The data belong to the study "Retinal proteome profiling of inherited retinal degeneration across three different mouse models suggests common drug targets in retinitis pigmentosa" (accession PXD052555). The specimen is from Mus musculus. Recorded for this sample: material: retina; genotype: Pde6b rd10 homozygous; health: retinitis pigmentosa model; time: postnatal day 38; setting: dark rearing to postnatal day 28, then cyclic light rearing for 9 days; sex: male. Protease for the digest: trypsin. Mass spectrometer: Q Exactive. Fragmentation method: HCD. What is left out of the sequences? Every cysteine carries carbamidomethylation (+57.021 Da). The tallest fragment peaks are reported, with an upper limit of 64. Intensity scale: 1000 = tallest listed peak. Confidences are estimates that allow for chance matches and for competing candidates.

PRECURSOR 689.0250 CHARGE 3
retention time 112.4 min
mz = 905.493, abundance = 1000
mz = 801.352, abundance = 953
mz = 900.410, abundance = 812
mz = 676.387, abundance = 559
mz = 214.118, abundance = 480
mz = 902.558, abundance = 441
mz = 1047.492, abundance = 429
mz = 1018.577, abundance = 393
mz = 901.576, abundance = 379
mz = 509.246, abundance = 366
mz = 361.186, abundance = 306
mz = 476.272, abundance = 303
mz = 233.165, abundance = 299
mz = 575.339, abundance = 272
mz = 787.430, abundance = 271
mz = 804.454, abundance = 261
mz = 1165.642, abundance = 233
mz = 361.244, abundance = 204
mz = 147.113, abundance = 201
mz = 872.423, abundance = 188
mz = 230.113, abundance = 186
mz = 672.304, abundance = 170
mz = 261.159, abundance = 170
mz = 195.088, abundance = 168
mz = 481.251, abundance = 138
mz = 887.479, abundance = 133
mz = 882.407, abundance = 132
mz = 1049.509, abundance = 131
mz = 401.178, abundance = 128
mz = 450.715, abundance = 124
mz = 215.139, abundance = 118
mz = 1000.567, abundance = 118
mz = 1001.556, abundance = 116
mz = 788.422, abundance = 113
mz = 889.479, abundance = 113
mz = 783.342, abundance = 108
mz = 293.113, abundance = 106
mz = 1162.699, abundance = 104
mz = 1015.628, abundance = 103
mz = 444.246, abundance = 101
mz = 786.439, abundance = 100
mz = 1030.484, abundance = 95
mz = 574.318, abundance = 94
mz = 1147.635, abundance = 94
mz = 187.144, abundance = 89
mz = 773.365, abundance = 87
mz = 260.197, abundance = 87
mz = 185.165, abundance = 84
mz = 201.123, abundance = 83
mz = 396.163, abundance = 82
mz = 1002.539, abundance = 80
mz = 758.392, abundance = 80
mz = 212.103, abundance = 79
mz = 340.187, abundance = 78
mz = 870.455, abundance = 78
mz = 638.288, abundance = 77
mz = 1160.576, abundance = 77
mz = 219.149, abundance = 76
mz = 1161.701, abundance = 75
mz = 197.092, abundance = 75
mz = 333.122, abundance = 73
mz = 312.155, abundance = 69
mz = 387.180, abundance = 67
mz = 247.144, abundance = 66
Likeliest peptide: GHSNIYEVFLTQTVDTLK
Reliability: confident, 99%
Formula: C93H145N23O30
Backbone bonds with an ion: 15 of 17
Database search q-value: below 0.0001
Protein's organism: Mus musculus
Precursor neutral mass: 2064.053 Da
Order not shown by the fragments: G1-H2, S3-N4
Fragment matches:
mz = 905.493, abundance = 1000, annotation = y8
mz = 801.352, abundance = 953, annotation = b7
mz = 900.410, abundance = 812, annotation = b8
mz = 676.387, abundance = 559, annotation = y6
mz = 214.118, abundance = 480, annotation = ?
mz = 902.558, abundance = 441, annotation = ?
mz = 1047.492, abundance = 429, annotation = b9
mz = 1018.577, abundance = 393, annotation = y9
mz = 901.576, abundance = 379, annotation = ?
mz = 509.246, abundance = 366, annotation = b5
mz = 361.186, abundance = 306, annotation = ?
mz = 476.272, abundance = 303, annotation = y4
mz = 233.165, abundance = 299, annotation = FL-CO internal
mz = 575.339, abundance = 272, annotation = y5
mz = 787.430, abundance = 271, annotation = ?
mz = 804.454, abundance = 261, annotation = y7
mz = 1165.642, abundance = 233, annotation = y10
mz = 361.244, abundance = 204, annotation = y3
mz = 147.113, abundance = 201, annotation = y1
mz = 872.423, abundance = 188, annotation = a8
mz = 230.113, abundance = 186, annotation = TQ internal
mz = 672.304, abundance = 170, annotation = b6
mz = 261.159, abundance = 170, annotation = FL internal
mz = 195.088, abundance = 168, annotation = b2
mz = 481.251, abundance = 138, annotation = a5
mz = 887.479, abundance = 133, annotation = y8-H2O
mz = 882.407, abundance = 132, annotation = b8-H2O
mz = 1049.509, abundance = 131, annotation = ?
mz = 401.178, abundance = 128, annotation = b7^2
mz = 450.715, abundance = 124, annotation = b8^2
mz = 215.139, abundance = 118, annotation = LT internal
mz = 1000.567, abundance = 118, annotation = y9-H2O
mz = 1001.556, abundance = 116, annotation = y9-NH3
mz = 788.422, abundance = 113, annotation = ?
mz = 889.479, abundance = 113, annotation = ?
mz = 783.342, abundance = 108, annotation = b7-H2O
mz = 293.113, abundance = 106, annotation = YE internal
mz = 1162.699, abundance = 104, annotation = ?
mz = 1015.628, abundance = 103, annotation = ?
mz = 444.246, abundance = 101, annotation = y8-H2O^2
mz = 786.439, abundance = 100, annotation = y7-H2O
mz = 1030.484, abundance = 95, annotation = ?
mz = 574.318, abundance = 94, annotation = y10-H2O^2
mz = 1147.635, abundance = 94, annotation = y10-H2O
mz = 187.144, abundance = 89, annotation = LT-CO internal
mz = 773.365, abundance = 87, annotation = ?
mz = 260.197, abundance = 87, annotation = y2
mz = 185.165, abundance = 84, annotation = ?
mz = 201.123, abundance = 83, annotation = TV internal
mz = 396.163, abundance = 82, annotation = b4
mz = 1002.539, abundance = 80, annotation = ?
mz = 758.392, abundance = 80, annotation = ?
mz = 212.103, abundance = 79, annotation = TQ-H2O internal
mz = 340.187, abundance = 78, annotation = ?
mz = 870.455, abundance = 78, annotation = ?
mz = 638.288, abundance = 77, annotation = ?
mz = 1160.576, abundance = 77, annotation = b10
mz = 219.149, abundance = 76, annotation = VF-CO internal
mz = 1161.701, abundance = 75, annotation = ?
mz = 197.092, abundance = 75, annotation = ?
mz = 333.122, abundance = 73, annotation = ?
mz = 312.155, abundance = 69, annotation = ?
mz = 387.180, abundance = 67, annotation = ?
mz = 247.144, abundance = 66, annotation = VF internal